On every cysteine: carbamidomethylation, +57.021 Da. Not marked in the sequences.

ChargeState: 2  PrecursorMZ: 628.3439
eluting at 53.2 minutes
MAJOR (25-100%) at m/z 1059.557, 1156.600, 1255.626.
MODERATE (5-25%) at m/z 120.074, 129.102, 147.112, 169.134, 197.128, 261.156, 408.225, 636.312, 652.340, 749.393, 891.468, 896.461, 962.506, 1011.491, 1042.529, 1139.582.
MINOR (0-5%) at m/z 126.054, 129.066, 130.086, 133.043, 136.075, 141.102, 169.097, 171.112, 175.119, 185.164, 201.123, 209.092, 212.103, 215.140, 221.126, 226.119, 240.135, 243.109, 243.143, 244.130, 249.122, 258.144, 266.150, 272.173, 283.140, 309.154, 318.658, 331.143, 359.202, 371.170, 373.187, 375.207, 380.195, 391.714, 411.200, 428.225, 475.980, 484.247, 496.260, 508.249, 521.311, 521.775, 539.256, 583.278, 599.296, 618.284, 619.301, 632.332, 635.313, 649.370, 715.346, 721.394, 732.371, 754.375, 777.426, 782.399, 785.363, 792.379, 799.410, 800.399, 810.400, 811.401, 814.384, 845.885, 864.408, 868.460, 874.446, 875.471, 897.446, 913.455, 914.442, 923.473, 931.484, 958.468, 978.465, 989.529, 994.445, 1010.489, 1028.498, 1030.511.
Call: VPPANQQLFNK
Posterior probability: 0.99
Molecular formula: C57H90N16O16
Matched intensity: 63%
Cleavages seen: 10 of 10
Source protein: Elongin-B (g.1914, A0A1B6H4Z0)
Protein positions: 37-47
Neutral mass: 1254.673 Da
Order taken from the database: none
Peaks accounted for:
- 1156.600: y(10)
- 1059.557: y(9)
- 169.134: a(2)
- 197.128: b(2)
- 129.102: y(1)-H2O
- 1042.529: y(9)-NH3
- 1139.582: y(10)-NH3
- 962.506: y(8)
- 636.312: internal PPANQQ
- 261.156: y(2)
- 147.112: y(1)
- 408.225: y(3)
- 891.468: y(7)
- 652.340: internal PANQQL
- 539.256: internal PANQQ
- 508.249: internal PPANQ
- 283.140: internal PAN
- 874.446: y(7)-NH3
- 411.200: internal PANQ
- 130.086: y(1)-NH3
- 521.311: y(4)
- 649.370: y(5)
- 777.426: y(6)
- 244.130: y(2)-NH3
- 169.097: internal PA
- 380.195: internal PPAN
- 141.102: internal PA-CO
- 243.109: internal NQ
- 371.170: internal NQQ
- 243.143: y(2)-H2O
- 266.150: internal PPA
- 521.775: y(9)-NH3^2

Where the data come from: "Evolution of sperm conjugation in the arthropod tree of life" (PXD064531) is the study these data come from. Sample conditions: organism: Cuerna striata; material: spermatostyles (pooled from several males); extract: SDS-PAGE gel slice, in-gel tryptic digest; fraction: gel slice 2. Proteolysis: trypsin. Spectra were acquired on Orbitrap Fusion Lumos.